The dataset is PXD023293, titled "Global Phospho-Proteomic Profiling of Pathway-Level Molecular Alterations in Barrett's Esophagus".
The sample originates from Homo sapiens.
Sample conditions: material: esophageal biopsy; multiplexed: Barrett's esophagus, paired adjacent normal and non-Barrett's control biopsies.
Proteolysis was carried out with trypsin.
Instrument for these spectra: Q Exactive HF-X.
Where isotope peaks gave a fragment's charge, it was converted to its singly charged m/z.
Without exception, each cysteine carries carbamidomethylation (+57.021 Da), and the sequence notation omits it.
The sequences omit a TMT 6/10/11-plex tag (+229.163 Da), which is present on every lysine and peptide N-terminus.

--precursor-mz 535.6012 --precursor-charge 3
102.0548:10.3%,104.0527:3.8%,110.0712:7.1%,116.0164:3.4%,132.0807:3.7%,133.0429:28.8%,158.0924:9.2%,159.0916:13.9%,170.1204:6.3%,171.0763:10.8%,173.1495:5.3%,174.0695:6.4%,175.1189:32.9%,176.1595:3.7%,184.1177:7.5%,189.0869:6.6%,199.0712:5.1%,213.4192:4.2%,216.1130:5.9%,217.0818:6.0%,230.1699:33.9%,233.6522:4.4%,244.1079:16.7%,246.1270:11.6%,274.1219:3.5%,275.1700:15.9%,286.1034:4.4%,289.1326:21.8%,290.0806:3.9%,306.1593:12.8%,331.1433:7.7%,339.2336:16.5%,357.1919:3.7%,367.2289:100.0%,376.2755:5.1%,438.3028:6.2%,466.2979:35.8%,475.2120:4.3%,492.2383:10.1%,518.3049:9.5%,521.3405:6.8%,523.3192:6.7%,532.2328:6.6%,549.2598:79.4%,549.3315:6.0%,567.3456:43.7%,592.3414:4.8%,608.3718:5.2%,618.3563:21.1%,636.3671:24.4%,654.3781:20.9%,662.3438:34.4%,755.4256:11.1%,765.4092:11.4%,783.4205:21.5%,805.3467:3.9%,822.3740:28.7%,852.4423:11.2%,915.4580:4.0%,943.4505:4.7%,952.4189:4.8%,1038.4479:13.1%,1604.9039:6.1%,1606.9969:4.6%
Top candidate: HVTSECLGWMR (prob. 0.99)
Share of listed intensity explained: 86%
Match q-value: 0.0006
Source protein: Desmoplakin (DSP, P15924)
Position in protein: 186-196
Protein's organism: Homo sapiens
Fragment matches: 102.0548 [imm(E)], 104.0527 [imm(M)], 110.0712 [imm(H)], 133.0429 [imm(C(cam))], 158.0924 [y1-NH3], 159.0916 [imm(W)], 171.0763 [int. TS-H2O], 175.1189 [y1], 184.1177 [b1^2], 189.0869 [int. TS], 199.0712 [int. SE-H2O], 216.1130 [int. GW-CO], 217.0818 [int. SE], 230.1699 [tag ion], 233.6522 [b2^2], 244.1079 [int. GW], 246.1270 [int. CL-CO], 274.1219 [int. CL], 275.1700 [b3-H2O^2], 289.1326 [y2-NH3], 290.0806 [int. EC], 306.1593 [y2], 331.1433 [int. CLG], 339.2336 [a1], 357.1919 [int. LGW], 367.2289 [b1], 438.3028 [a2], 466.2979 [b2], 475.2120 [y3-NH3], 492.2383 [y3], 532.2328 [y4-NH3], 549.2598 [y4], 549.3315 [b3-H2O], 567.3456 [b3], 636.3671 [b4-H2O], 654.3781 [b4], 662.3438 [y5], 755.4256 [a5], 765.4092 [b5-H2O], 783.4205 [b5], 805.3467 [y6-NH3], 822.3740 [y6], 915.4580 [a6], 943.4505 [b6], 1038.4479 [y8]